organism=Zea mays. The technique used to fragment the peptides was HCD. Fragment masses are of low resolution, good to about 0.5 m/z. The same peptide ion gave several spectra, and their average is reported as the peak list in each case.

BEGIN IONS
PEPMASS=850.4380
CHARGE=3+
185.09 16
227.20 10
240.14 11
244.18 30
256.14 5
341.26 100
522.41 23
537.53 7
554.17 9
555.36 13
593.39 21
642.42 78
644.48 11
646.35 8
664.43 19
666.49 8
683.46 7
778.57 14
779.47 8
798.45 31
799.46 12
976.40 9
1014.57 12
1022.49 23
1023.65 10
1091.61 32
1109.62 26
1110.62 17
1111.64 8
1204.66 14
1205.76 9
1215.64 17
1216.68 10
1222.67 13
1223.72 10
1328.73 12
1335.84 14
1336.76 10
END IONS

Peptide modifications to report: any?
Modifications to report: none.

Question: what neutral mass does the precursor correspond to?
It is 2548.292 Da, since (m/z − 1.00728) × 3 gives that value.

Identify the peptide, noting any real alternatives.
  HLSAIAANDESILSNTNGVPGFPPK (confidence 0.99)

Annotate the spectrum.
y2-NH3 (227.20), y2 (244.18), y3 (341.26), b5 (522.41), b11^2 (555.36), b6 (593.39), y6 (642.42), b7-H2O (646.35), b7 or y13^2 (664.43), b8 (778.57), b8+i (779.47), y8 (798.45), y8+i (799.46), y20^2 (1014.57), b10 (1022.49), b10+i (1023.65), b11-H2O (1091.61), b11 (1109.62), b12-H2O (1204.66), b12-H2O+i (1205.76), b12 (1222.67), b12+i (1223.72), b13 (1335.84), b13+i (1336.76)

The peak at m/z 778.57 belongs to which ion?
m/z 778.57 corresponds to b8, i.e. the first 8 residues (HLSAIAAN), charge 1+.